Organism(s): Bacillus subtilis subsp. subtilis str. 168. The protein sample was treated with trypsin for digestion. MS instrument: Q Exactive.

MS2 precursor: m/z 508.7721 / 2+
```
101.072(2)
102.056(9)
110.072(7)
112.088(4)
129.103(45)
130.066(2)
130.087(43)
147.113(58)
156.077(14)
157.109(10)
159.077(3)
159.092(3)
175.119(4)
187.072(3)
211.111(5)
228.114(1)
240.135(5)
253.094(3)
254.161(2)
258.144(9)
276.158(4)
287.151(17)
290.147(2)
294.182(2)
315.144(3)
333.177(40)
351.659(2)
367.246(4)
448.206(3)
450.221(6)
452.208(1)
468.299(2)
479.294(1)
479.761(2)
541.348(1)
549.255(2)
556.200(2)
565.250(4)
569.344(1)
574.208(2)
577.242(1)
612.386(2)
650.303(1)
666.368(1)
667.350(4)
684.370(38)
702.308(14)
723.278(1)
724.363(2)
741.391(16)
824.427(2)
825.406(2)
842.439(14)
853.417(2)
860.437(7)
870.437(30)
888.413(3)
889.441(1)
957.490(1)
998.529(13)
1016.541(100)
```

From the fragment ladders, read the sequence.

At charge 2+, a precursor m/z of 508.7721 gives a neutral mass of 1015.530 Da.

y series | from C-terminus | start H2O + H+ (19.018):
y1 147.113: +128.095 = K
y2 276.158: +129.045 = E
y3 333.177: +57.019 = G
y4 448.206: +115.029 = D
y5 549.255: +101.049 = T
y6 650.303: +101.048 = T
y8 860.437: +210.134 = a gap, perhaps L/I + P
From the last y ion to the intact peptide (MH+): 156.10 = R

Reading from the N-terminal end, the b series starts at a proton (1.007):
b2 254.161: +253.154 = a gap, perhaps P + R
b3 367.246: +113.085 = L/I
b4 468.299: +101.053 = T
b5 569.344: +101.045 = T
b6 684.370: +115.026 = D
b7 741.391: +57.021 = G
b8 870.437: +129.046 = E
Last b -> MH+ - H2O (whole peptide): 128.09 = K

Across the two ladders, b 254.161 to the complement of y 860.437: 97.05 = P

RPLTTDGEK, calculated mass 1015.530 Da, is the peptide that was matched. The masses do not tell L from I, so that choice is not read from the ladders.

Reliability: 0.99
What each peak is: precursor 1016.54 | y1 147.11 | y1-H2O 129.10 | y1-NH3 130.09 | y3 333.18 | b6 684.37 | b8 870.44 | b7 741.39 | y8-H2O 842.44 | Imm-E 102.06 | y2-H2O 258.14 | y8 860.44 | b3 367.25 | b6-NH3 667.35 | y2 276.16 | Imm-R-NH3 112.09 | internal-GE-CO 159.08 | internal-GE 187.07 | y4 448.21 | b4 468.30 | b2 254.16 | y5 549.26 | b7-NH3 724.36 | b8-NH3 853.42 | y6 650.30 | b5 569.34 | a5 541.35 | b6-H2O 666.37